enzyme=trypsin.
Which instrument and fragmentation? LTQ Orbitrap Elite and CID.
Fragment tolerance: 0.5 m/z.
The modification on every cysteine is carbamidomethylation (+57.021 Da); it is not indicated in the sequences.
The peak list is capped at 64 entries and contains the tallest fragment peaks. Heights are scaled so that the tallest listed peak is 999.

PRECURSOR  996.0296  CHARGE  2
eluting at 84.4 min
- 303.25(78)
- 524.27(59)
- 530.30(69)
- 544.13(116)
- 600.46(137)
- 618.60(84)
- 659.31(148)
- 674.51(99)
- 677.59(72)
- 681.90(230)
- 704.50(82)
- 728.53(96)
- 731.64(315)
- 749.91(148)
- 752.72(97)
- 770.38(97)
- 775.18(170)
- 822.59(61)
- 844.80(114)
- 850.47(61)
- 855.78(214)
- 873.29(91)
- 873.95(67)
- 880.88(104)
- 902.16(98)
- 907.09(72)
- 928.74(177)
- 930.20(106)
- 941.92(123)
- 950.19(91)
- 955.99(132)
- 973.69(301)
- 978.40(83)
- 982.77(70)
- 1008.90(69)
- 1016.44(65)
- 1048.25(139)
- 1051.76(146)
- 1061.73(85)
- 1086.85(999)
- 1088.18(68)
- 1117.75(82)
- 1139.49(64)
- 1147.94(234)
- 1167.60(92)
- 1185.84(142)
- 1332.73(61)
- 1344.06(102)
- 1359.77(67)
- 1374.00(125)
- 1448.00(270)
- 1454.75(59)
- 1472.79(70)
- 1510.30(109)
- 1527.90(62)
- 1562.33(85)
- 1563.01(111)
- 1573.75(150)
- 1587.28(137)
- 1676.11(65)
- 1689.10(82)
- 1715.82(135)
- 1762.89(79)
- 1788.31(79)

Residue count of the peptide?
It has 18 residues.

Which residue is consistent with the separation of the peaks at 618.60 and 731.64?
It works out to 113.04, which fits leucine or isoleucine (L/I) (residue mass 113.08).

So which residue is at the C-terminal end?
Lysine, symbol K.

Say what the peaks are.
mz,ion
1086.85,y10
731.64,y7
973.69,y9
1448.00,y13
1147.94,b10
659.31,b6
1185.84,y11
600.46,y6-H2O
1374.00,b12
544.13,y10^2+
844.80,y8
1563.01,y14
873.29,y16-H2O^2+
618.60,y6
1689.10,b15
1762.89,y16
1788.31,b16
303.25,y3
1472.79,b13
1676.11,y15
1332.73,y12
1454.75,b13-H2O

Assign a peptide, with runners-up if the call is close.
IDSLDDFVLELIVTDVGK - 0.99

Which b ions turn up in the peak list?
b6, b10, b12, b13, b15 and b16.

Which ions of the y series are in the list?
y3, y6, y7, y8, y9, y10, y11, y12, y13, y14, y15 and y16.

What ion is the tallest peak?
m/z 1086.85 is identified as y10, representing the last 10 residues (LELIVTDVGK), charge 1+.